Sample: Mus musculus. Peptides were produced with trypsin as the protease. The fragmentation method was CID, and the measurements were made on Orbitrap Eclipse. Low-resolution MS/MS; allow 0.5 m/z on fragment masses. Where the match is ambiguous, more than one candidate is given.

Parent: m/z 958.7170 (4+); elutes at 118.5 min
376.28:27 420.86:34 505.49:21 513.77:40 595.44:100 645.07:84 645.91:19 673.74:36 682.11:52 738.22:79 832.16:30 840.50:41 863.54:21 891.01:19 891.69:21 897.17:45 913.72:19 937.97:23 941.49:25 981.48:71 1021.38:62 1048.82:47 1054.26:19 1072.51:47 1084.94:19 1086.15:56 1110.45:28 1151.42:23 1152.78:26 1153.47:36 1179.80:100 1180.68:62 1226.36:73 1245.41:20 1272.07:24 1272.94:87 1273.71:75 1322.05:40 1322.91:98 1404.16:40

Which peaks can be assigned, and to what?
- 376.28: y1
- 505.49: y2
- 891.69: y6
- 682.11: y10++
- 863.54: y13++
- 1021.38: y16++
- 1151.42: y18++
- 1179.80: y19++
- 1272.94: y21++
- 1322.05: y22++
- 840.50: b5
- 420.86: b5++
- 513.77: b6++
- 595.44: b7++
- 645.07: b8++
- 673.74: b9++
- 738.22: b10++
- 832.16: b12++
- 1054.26: b16++
- 981.48: b23+++
- 1048.82: b25+++
- 1072.51: b26+++

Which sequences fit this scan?
- [+229.1629]-RAFVHWYVGEGMEEGEFSEAREDMAALEK[+229.1629] (0.99)

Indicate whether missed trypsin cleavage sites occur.
2: after R1 and R21.

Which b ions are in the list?
b5, b6, b7, b8, b9, b10, b12, b16, b23, b25 and b26.